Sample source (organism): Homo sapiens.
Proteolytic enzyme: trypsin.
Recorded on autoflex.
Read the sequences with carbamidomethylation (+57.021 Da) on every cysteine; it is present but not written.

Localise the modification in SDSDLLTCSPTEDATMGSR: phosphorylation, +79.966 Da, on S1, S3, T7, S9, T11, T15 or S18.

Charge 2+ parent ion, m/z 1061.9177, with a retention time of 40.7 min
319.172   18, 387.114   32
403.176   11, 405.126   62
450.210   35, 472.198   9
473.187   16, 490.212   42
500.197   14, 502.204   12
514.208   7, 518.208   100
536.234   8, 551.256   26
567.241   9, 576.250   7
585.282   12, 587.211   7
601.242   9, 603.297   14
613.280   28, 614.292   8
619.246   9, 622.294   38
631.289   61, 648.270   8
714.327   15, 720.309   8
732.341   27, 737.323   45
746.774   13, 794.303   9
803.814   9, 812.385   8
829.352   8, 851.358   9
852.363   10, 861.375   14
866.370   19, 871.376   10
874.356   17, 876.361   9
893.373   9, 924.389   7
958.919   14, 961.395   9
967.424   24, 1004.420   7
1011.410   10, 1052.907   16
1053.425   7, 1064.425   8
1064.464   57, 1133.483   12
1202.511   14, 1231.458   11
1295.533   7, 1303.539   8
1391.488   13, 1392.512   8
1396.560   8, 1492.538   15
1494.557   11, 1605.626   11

Judged by b7 at 732.341, y11 at 1231.458 and y12 at 1391.488, the fit is to S9 and not to T7. The modification must be on S9, not on T11, to fit y9 at 967.424 and y10 at 1064.464. It is S9, and not S3, that fits b4 at 405.126, b5 at 518.208 and b6 at 631.289. The site turns out to be S9: SDSDLLTCS(ph)PTEDATMGSR.

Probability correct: 99%
Annotated peaks: y3 at 319.17 | b4-H2O at 387.11 | b4 at 405.13 | y4 at 450.21 | a5 at 490.21 | b5-H2O at 500.20 | b5 at 518.21 | y5 at 551.26 | y11-H3PO4(2+) at 567.24 | a6 at 603.30 | b6-H2O at 613.28 | y6 at 622.29 | b6 at 631.29 | b7-H2O at 714.33 | b7 at 732.34 | y7 at 737.32 | y13(2+) at 746.77 | y14-H2O(2+) at 794.30 | y8 at 866.37 | b8-H2O at 874.36 | b9-H3PO4 at 961.40 | y9 at 967.42 | precursor-H2O(2+) at 1052.91 | y10 at 1064.46 | y11-H3PO4 at 1133.48 | y11 at 1231.46 | y12 at 1391.49 | y13 at 1492.54 | y14 at 1605.63